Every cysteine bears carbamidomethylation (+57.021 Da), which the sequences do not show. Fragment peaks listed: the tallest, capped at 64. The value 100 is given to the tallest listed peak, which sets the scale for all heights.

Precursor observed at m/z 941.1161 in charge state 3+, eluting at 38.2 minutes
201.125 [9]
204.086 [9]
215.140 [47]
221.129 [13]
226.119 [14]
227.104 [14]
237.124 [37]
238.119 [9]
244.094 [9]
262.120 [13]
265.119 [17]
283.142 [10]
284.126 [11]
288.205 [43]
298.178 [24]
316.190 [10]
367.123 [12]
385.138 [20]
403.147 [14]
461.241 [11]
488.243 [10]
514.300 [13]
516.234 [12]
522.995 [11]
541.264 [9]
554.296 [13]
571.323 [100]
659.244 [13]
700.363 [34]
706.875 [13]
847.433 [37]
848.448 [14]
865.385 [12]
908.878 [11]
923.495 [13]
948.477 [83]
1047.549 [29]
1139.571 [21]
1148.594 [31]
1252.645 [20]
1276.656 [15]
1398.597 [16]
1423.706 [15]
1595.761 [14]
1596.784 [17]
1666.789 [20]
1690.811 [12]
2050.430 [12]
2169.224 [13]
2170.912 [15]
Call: TLTYFNYDHAGDFQTVTFEGPEIR
Posterior probability: 99%
Competing matches: none
Modifications: none; Molecular formula: C129H181N31O41; Share of listed intensity explained: 67%; Bonds covered: 14 of 23; Species: Cavia porcellus; Observed mass: 2820.326 Da
Identified fragments:
288.205: y2
514.300: y4
571.323: y5
700.363: y6
847.433: y7
948.477: y8
1047.549: y9
1148.594: y10
1276.656: y11
1423.706: y12
1595.761: y14
1666.789: y15
215.140: b2
316.190: b3
1398.597: b12
554.296: y5-17
298.178: b3-18
461.241: b4-18
201.125: int. TV
227.104: int. PE
237.124: int. TY-28
244.094: int. AGD
262.120: int. FN
265.119: int. TY
284.126: int. EGP

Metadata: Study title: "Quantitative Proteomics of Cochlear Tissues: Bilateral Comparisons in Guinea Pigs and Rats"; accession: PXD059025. Species listed for the study: Rattus norvegicus and Cavia porcellus. Experimental condition: run type: fraction series; material: cochlea (whole tissue); health: healthy; extract: SDS-PAGE in-gel trypsin digest; fraction: gel slice 2. Protease used: trypsin. Fragmentation was carried out by HCD, with Q Exactive as the instrument.